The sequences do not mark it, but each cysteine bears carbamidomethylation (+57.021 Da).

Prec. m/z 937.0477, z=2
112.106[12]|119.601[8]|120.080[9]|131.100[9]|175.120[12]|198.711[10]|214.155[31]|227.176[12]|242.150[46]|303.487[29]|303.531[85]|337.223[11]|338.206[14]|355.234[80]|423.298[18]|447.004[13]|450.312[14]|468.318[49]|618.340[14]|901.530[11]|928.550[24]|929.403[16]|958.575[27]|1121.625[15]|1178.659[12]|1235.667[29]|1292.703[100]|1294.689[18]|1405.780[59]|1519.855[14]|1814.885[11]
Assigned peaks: 175.120 y1; 901.530 y9; 958.575 y10; 1121.625 y11; 1178.659 y12; 1235.667 y13; 618.340 y13++; 1292.703 y14; 1405.780 y15; 242.150 b2; 355.234 b3; 468.318 b4; 337.223 b3-H2O; 338.206 b3-NH3; 450.312 b4-H2O; 214.155 a2; 928.550 parent-NH3++; 227.176 int(IL)
Peptide call: QILILGGGYGGLLSALTAR, confident
Mods: none; Chemical formula: C85H145N23O24; Calculated monoisotopic mass: 1872.0833 Da; Precursor neutral mass: 1872.081 Da; Stretches of unproven order: Q1-I2, G11-A18

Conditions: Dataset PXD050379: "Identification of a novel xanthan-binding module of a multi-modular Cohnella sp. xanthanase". Biological source: Cohnella sp. Conditions of this sample: strain: 56 VKM B-36720; genome: JAZDQE000000000; material: culture supernatant (secretome); extract: in-gel tryptic digest. Proteins were subjected to digestion with trypsin. MS instrument: Q Exactive HF | fragmentation: HCD.